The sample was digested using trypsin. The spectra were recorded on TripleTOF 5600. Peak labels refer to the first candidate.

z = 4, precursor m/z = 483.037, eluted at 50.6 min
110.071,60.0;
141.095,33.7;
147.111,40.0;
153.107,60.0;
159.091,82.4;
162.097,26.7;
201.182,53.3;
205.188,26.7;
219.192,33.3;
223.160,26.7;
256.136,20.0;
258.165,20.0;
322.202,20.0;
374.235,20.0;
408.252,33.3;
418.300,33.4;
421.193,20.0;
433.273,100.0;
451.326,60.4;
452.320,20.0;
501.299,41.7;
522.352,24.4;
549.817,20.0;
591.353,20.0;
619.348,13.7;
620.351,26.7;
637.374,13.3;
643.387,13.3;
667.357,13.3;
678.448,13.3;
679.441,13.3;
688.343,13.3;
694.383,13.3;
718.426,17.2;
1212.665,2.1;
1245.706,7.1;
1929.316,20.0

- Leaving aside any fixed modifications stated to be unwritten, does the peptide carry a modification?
  Yes. Modification list: an iTRAQ 8-plex tag on the N-terminus and an iTRAQ 8-plex tag on K10.

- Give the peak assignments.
  y1 (451.326) | y3 (678.448) | y4^2 (408.252) | y5^2 (501.299) | y6^2 (549.817) | b1 (433.273) | b2 (619.348) | b3 (718.426) | a2 (591.353) | imm(H) (110.071) | imm(W) (159.091)

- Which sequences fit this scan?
  * (itraq8)-QWVIPWHLNK(itraq8) [0.99]

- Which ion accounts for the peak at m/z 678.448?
  The peak at m/z 678.448 is the ion y3, which here means the last 3 residues (LNK), charge 1+.

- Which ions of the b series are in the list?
  b1, b2 and b3.

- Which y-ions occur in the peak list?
  y1, y3, y4, y5 and y6.